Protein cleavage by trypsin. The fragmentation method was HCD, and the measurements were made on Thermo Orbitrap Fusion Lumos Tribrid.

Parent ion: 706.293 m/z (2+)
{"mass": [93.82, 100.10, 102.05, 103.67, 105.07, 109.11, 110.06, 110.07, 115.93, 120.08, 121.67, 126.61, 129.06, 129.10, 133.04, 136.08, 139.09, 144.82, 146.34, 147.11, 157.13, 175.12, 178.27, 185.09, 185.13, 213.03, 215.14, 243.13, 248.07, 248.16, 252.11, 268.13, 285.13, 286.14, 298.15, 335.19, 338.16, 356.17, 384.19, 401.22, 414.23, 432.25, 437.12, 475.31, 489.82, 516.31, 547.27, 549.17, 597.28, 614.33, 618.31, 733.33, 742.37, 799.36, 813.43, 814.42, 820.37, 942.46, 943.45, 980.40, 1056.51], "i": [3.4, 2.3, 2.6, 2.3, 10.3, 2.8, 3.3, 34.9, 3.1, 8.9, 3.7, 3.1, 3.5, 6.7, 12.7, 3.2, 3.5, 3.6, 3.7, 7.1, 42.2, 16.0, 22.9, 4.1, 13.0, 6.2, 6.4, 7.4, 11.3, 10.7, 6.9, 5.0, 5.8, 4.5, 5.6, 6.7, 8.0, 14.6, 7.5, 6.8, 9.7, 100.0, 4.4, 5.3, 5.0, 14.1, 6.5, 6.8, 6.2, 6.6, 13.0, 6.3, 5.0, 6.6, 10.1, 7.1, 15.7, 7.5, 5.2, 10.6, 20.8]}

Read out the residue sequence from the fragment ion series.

From precursor m/z 706.293 and charge 2+, the neutral mass comes to 1410.571 Da.

y series, reading in from the C-terminus, initial value water plus a proton (19.018):
y1 147.11: +128.09 = K
y2 248.16: +101.05 = T
y3 335.19: +87.03 = S
y4 432.25: +97.06 = P
y5 547.27: +115.02 = D
y6 618.31: +71.04 = A
y7 733.33: +115.02 = D
y8 820.37: +87.04 = S
y9 980.40: +160.03 = C(+57.02)
MH+ minus the last y ion: 431.18 = an unread stretch

Reading, N- to C-terminus: <gap 431.18>C[Carbamidomethyl]SDADPSTK (unresolved stretches are given as masses).

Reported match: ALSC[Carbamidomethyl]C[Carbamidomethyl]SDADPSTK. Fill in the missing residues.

The gap of 431.18 is ALSC[Carbamidomethyl], calculated 431.184.
Whole peptide: calculated 1410.576 Da, measured 1410.571.

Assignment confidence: 99%
Assigned peaks:
432.25	y4
157.13	a2
820.37	y8
185.13	b2
618.31	y6
133.04	imm(C(cam))
248.16	y2
980.40	y9
414.23	y4-H2O
147.11	y1
129.10	y1-H2O
335.19	y3
547.27	y5
733.33	y7
286.14	int(PST)